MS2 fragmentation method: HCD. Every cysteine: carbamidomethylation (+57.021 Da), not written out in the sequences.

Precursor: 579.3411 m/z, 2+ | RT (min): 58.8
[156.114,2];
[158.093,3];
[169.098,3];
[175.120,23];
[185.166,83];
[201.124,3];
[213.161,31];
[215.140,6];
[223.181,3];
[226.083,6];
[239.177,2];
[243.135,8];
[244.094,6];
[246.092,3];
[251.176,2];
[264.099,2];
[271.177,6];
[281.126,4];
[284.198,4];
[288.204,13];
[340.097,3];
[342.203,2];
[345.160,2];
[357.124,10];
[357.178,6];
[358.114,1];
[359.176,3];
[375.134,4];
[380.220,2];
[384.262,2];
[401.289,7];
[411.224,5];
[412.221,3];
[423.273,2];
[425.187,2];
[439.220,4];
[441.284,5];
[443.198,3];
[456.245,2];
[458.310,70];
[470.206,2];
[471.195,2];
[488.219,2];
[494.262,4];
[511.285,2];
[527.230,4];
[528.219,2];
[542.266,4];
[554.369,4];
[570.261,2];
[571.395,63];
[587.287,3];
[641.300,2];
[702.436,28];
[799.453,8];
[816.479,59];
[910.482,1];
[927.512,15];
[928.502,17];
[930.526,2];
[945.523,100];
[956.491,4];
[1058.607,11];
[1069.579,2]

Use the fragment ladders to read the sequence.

A neutral mass of 1156.668 Da follows from the precursor at m/z 579.3411 with charge 2+.

Reading from the C-terminal end, the y series starts at water plus a proton (19.018):
y1 175.120: +156.102 = R
y2 288.204: +113.084 = L/I
y3 401.289: +113.085 = L/I
y4 458.310: +57.021 = G
y5 571.395: +113.085 = L/I
y6 702.436: +131.041 = M
y7 816.479: +114.043 = N
y8 945.523: +129.044 = E
y9 1058.607: +113.084 = L/I
Between the last y ion and the whole peptide (MH+): 99.07 = V

b ions, from the N-terminus, starting at a proton (1.007):
b2 213.161: +212.154 = a gap that may be L/I + V (this step gives no order)
b3 342.203: +129.042 = E
b4 456.245: +114.042 = N
b5 587.287: +131.042 = M

The peptide VLENMLGLLR is the match, with a theoretical mass of 1156.664 Da. These steps cannot tell L from I.

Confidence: 99%
Peak annotations:
- 175.120: y1
- 288.204: y2
- 401.289: y3
- 458.310: y4
- 571.395: y5
- 702.436: y6
- 816.479: y7
- 945.523: y8
- 1058.607: y9
- 213.161: b2
- 342.203: b3
- 456.245: b4
- 587.287: b5
- 158.093: y1-NH3
- 271.177: y2-NH3
- 384.262: y3-NH3
- 441.284: y4-NH3
- 554.369: y5-NH3
- 799.453: y7-NH3
- 927.512: y8-H2O
- 928.502: y8-NH3
- 439.220: b4-NH3
- 570.261: b5-NH3
- 185.166: a2
- 215.140: internal LE-CO
- 226.083: internal EN-H2O
- 243.135: internal LE
- 244.094: internal EN
- 246.092: internal NM
- 284.198: internal LGL
- 357.124: internal ENM-H2O
- 357.178: internal LEN
- 359.176: internal NML
- 375.134: internal ENM
- 488.219: internal LENM